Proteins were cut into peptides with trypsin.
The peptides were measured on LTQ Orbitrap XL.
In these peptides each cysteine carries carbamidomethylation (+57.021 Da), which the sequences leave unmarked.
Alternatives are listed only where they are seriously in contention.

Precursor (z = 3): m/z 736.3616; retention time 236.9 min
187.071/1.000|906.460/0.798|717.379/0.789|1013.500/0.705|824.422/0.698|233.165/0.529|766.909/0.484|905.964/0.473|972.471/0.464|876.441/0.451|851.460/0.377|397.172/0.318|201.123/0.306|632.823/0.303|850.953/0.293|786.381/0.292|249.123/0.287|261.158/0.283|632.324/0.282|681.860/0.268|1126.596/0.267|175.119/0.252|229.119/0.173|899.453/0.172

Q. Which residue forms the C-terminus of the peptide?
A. Arginine, symbol R.

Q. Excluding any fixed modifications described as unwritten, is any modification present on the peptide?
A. Yes. To report: cyclisation to pyroglutamate on the N-terminus.

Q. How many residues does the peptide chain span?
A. Its length is 20 residues.

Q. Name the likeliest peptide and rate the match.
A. [-17.0265]-QVGEYDVAVHLHSDVEATVR - 99%

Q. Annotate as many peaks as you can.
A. y1 at 175.119, y8 at 876.441, y9 at 1013.500, y11^2 at 632.324, y12^2 at 681.860, y13^2 at 717.379, y14^2 at 766.909, y15^2 at 824.422, y16^2 at 905.964, b4 at 397.172, internal-GE at 187.071, internal-TV at 201.123, internal-VE at 229.119, y11^2 13C at 632.823, y16^2 13C at 906.460

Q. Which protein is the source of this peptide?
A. Large ribosomal subunit protein bL9 (rplI, Q88DF1), residues 123 to 142.

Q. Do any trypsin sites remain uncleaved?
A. No missed sites.